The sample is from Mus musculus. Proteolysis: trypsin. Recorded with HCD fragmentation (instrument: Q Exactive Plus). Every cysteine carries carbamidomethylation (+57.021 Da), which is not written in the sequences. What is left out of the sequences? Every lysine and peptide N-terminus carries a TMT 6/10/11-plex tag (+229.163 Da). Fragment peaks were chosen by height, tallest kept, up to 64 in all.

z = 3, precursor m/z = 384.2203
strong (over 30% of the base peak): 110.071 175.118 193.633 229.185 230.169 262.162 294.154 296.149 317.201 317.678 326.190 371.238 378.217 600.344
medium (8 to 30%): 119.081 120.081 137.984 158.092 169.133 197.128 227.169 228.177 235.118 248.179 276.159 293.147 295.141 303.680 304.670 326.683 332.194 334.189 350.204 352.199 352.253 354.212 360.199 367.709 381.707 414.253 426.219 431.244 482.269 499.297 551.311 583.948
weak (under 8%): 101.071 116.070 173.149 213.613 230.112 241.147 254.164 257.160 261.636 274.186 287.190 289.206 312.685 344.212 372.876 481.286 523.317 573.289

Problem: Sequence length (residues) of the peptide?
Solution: The peptide is 8 residues long.

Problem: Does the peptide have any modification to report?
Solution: No, none.

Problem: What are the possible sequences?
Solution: SPHTQPVR
Confidence: 0.99

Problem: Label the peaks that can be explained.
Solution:
101.071 imm. Q
110.071 imm. H
158.092 y1-NH3+
169.133 internal-PV-CO
175.118 y1+
197.128 internal-PV
230.112 internal-TQ
230.169 cleaved tag
235.118 internal-PH
257.160 y2-NH3+
274.186 y2+
276.159 b3++
289.206 a1+
317.201 b1+
317.678 b4-H2O++
326.683 b4++
354.212 y3-NH3+
360.199 y6-H2O++
371.238 y3+
378.217 p-H2O+++
381.707 b5-H2O++
414.253 b2+
481.286 y4-H2O+
482.269 y4-NH3+
499.297 y4+
523.317 a3+
551.311 b3+
600.344 y5+

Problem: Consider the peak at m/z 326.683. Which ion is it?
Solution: The ion b4++ gives the peak at m/z 326.683; it corresponds to the first 4 residues (SPHT), charge 2+.

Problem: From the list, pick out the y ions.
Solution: y1, y2, y3, y4 and y5.